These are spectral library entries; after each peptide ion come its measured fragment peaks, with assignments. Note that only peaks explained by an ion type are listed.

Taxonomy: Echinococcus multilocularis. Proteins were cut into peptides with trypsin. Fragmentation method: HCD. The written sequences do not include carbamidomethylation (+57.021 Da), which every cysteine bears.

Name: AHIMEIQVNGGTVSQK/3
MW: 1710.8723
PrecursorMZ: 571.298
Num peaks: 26
129.102 40 y1-H2O+
130.086 10 y1-NH3+
147.113 20 y1+
209.103 45 b2+
257.160 8 y2-H2O+
258.145 12 y2-NH3+
275.171 9 y2+
322.187 55 b3+
345.179 8 y3-NH3+
362.203 40 y3+
374.173 8 int. IME
453.227 17 b4+
461.278 10 y4+
545.287 26 y5-NH3+
554.275 14 a5+
562.317 8 y5+
582.270 100 b5+
619.334 10 y6+
667.359 9 a6+
676.364 42 y7+
695.356 44 b6+
773.374 12 y8-NH3+
790.405 41 y8+
823.418 26 b7+
872.448 9 y9-NH3+
889.481 23 y9+
Assignment confidence: almost certain

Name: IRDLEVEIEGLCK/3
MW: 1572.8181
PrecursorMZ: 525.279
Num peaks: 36
129.102 23 y1-H2O+
130.086 10 y1-NH3+
133.043 26 C(cam) immonium
143.118 28 int. GL-CO
147.113 17 y1+
171.113 9 int. GL
187.071 7 int. EG
201.123 20 int. DL-CO
215.139 13 int. LE-CO
225.124 6 int. LE-H2O
229.119 9 int. DL
243.134 9 int. LE
253.166 4 b2-NH3+
270.192 4 b2+
274.122 4 int. LC
289.131 11 y2-H2O+
290.117 7 y2-NH3+
307.143 59 y2+
314.176 5 b5++
331.144 5 int. GLC
420.227 5 y3+
470.308 5 a4+
477.248 50 y4+
498.303 13 b4+
588.283 17 y5-H2O+
599.350 16 a5+
606.292 44 y5+
627.346 100 b5+
698.420 14 a6+
719.375 24 y6+
726.416 30 b6+
827.464 17 a7+
830.400 8 y7-H2O+
848.416 10 y7+
855.456 69 b7+
968.539 4 b8+
Assignment confidence: almost certain